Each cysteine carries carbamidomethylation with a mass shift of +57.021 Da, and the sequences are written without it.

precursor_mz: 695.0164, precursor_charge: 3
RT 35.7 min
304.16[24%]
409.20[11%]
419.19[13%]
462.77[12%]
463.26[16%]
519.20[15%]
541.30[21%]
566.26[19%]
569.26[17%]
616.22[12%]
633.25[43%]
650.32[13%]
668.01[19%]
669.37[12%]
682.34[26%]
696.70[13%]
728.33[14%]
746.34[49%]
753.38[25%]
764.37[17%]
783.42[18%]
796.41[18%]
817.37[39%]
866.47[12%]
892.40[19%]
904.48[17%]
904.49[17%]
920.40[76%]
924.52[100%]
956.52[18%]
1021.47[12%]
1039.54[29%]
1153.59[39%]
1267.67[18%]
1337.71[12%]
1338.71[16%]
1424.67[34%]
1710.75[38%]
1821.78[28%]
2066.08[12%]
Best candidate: M(+15.99)ELENIALNDPYFIEKK
Est. probability: 90%
Modifications: oxidation on M1; Formula: C94H147N21O30S; Explained intensity: 45%; Bonds covered: 6 of 16; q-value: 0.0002; Source protein: Citrate synthase (gltA, P0ABH7); Residues: 341-357; Precursor neutral mass: 2082.027 Da; Order not fixed by the main ion series: M1-N5, P11-K17
Peak annotations:
304.16[24%] ?
409.20[11%] ?
419.19[13%] ?
462.77[12%] y7^2+
463.26[16%] ?
519.20[15%] ?
541.30[21%] ?
566.26[19%] ?
569.26[17%] b5-CH4SO
616.22[12%] b5-NH3
633.25[43%] b5
650.32[13%] PYFIE internal
668.01[19%] ?
669.37[12%] y11^2+
682.34[26%] b6-CH4SO
696.70[13%] ?
728.33[14%] b6-H2O
746.34[49%] b6
753.38[25%] ?
764.37[17%] ?
783.42[18%] ?
796.41[18%] ?
817.37[39%] b7
866.47[12%] ?
892.40[19%] ?
904.48[17%] ?
904.49[17%] ?
920.40[76%] ?
924.52[100%] y7
956.52[18%] ?
1021.47[12%] ?
1039.54[29%] y8
1153.59[39%] y9
1267.67[18%] ?
1337.71[12%] y11
1338.71[16%] y11 13C
1424.67[34%] ?
1710.75[38%] ?
1821.78[28%] ?
2066.08[12%] ?

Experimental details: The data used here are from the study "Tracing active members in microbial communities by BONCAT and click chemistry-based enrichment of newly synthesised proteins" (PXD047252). The study's record names Saccharomyces cerevisiae and Escherichia coli str. K-12 substr. W3110. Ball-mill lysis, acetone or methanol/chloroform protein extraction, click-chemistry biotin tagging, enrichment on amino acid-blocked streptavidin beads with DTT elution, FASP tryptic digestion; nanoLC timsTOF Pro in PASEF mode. Recorded for this sample: extract: newly synthesised protein eluate (amino acid-blocked streptavidin beads). Proteins were digested with trypsin. For these measurements the instrument was Bruker Daltonics timsTOF series.